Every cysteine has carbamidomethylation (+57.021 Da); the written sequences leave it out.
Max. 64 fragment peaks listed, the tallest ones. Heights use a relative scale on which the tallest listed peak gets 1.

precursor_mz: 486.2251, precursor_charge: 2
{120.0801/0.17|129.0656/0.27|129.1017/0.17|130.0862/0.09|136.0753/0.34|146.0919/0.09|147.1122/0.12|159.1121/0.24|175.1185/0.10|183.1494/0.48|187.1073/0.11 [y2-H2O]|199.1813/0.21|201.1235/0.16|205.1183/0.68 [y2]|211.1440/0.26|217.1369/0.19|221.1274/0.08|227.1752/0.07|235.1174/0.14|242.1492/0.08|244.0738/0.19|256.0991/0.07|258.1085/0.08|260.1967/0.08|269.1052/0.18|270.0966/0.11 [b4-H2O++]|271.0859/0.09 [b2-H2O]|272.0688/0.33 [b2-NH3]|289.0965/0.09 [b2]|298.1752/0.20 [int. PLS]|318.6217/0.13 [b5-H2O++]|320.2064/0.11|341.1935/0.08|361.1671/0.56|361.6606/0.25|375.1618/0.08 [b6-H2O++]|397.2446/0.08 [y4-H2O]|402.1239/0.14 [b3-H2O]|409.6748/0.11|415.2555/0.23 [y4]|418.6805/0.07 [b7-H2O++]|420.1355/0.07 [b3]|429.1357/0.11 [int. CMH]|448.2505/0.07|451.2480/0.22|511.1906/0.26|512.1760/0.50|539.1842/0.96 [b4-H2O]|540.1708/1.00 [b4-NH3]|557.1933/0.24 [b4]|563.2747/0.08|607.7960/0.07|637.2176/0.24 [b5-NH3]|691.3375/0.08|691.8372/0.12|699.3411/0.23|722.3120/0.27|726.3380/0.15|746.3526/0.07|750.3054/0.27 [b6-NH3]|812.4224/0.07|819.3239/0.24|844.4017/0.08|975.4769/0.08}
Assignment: QCMHPLSV 0.95
PTMs: only the fixed ones | Theoretical neutral mass: 970.4365 Da | Matched intensity: 41% | Backbone bonds with an ion: 4 of 7 | Protein match: Latent-transforming growth factor beta-binding protein 1 (LTBP1, Q14766) | Location: 688-695 | Observed mass: 970.436 Da | Order not shown by the fragments: Q1-C2, P5-L6, S7-V8

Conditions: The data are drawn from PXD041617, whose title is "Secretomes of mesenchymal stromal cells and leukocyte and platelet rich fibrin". Sample origin: Homo sapiens. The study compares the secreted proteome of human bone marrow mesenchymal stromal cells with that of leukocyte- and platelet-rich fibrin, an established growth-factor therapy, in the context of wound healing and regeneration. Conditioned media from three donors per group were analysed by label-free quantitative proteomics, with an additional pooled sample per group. Experimental condition: material: L-PRF conditioned medium; extract: conditioned medium, 3 kDa ultrafiltration. Peptides were produced with trypsin as the protease. Spectra from LTQ Orbitrap Elite, fragmentation method HCD.